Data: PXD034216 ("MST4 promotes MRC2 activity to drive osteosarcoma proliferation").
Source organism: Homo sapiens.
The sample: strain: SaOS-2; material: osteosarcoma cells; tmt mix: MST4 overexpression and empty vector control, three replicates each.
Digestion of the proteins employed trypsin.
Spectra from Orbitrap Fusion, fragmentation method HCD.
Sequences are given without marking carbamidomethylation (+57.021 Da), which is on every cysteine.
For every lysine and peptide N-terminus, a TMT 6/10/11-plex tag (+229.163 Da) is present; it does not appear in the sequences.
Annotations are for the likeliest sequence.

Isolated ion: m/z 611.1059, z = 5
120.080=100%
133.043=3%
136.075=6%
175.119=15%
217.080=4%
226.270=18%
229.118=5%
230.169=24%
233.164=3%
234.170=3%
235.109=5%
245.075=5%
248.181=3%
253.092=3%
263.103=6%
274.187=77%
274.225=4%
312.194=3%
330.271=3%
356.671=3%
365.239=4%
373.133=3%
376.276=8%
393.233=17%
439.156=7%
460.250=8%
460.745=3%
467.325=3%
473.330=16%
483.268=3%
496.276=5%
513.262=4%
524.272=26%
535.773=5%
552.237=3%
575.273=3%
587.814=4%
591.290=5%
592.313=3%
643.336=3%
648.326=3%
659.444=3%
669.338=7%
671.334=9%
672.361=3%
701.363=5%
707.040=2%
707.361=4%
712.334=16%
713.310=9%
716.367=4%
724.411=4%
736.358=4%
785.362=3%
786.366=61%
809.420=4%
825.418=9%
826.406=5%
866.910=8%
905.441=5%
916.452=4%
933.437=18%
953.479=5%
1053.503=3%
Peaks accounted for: 175.119 = y1+ +R; 274.187 = y2+ +V; 460.250 = y4+ +AD; 575.273 = y5+ +D; 712.334 = y6+ +H; 356.671 = y6++; 825.418 = y7+ +I; 953.479 = y8+ +Q; 724.411 = y10++ +KH; 483.268 = y10+++; 669.338 = y15+++; 393.233 = b1+ +Y; 524.272 = b2+ +M; 671.334 = b3+ +F; 786.366 = b4+ +D; 933.437 = b5+ +F; 826.406 = b16+++; 365.239 = a1+; 496.276 = a2+; 643.336 = a3+; 905.441 = a5+; 217.080 = int(DE-CO); 229.118 = int(LD); 235.109 = int(FD-CO); 245.075 = int(DE); 253.092 = int(HD); 263.103 = int(FD); 373.133 = int(DEQ); 439.156 = int(HDAD); 120.080 = immonium F; 136.075 = immonium Y; 230.169 = whole tag
Proposed sequence: YMFDFLDEQADKHQIHDADVR
How sure: 99%
Chemical formula: C130[13C]8H205N33[15N]2O41S
Error: -1.0 ppm
Share of listed intensity explained: 76%
Neutral mass: 3050.493 Da